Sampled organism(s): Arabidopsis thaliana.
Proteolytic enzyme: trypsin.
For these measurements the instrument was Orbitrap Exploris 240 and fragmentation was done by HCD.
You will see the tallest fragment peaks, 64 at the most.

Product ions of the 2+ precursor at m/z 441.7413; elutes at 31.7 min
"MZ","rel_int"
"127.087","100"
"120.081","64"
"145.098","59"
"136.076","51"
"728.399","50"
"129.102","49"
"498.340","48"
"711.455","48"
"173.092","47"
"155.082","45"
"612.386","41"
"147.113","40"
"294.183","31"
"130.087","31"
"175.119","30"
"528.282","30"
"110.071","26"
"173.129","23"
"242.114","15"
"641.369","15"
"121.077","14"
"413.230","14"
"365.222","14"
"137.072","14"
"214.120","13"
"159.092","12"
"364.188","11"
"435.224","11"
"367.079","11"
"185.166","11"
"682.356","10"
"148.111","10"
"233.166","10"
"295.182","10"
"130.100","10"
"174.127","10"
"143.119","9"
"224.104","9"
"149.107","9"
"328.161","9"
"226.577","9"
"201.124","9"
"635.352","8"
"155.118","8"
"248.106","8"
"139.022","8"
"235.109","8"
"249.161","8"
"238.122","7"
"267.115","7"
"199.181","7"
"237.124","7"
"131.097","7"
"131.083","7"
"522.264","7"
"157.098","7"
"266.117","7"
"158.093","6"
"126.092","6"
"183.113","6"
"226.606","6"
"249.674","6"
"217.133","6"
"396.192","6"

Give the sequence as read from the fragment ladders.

Taking the precursor at m/z 441.7413 with its charge of 2+, we get a neutral mass of 881.468 Da.

The y-ion series, read from the C-terminus, with a start of 19.018 (water plus a proton):
y1 147.113: +128.095 = K
y2 294.183: +147.070 = F
y3 365.222: +71.039 = A
y4 528.282: +163.060 = Y
y5 641.369: +113.087 = L/I
y6 728.399: +87.030 = S
From the final y ion to the whole peptide (MH+): 154.08 = perhaps G + P (order unknown)

b-ion ladder, read starting at the N-terminus, from a single proton (1.007):
b2 155.082: +154.075 = perhaps G + P (order unknown)
b3 242.114: +87.032 = S

Partial sequence: {154.075}SLYAFK. Any L could be I.

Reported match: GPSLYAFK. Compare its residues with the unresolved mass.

Gap 154.075 -> GP (154.074)
Its calculated mass is 881.465 Da, and the precursor gives 881.468.

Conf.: secure
Annotation: 120.081 imm. F, 127.087 a2, 129.102 y1-H2O, 130.087 y1-NH3, 136.076 imm. Y, 137.072 b2-H2O, 147.113 y1, 155.082 b2, 173.129 int(SL-CO), 183.113 int(SL-H2O), 201.124 int(SL), 214.120 a3, 224.104 b3-H2O, 235.109 int(YA), 242.114 b3, 294.183 y2, 364.188 int(SLY), 365.222 y3, 413.230 y7^2, 435.224 int(SLYA), 528.282 y4, 641.369 y5, 728.399 y6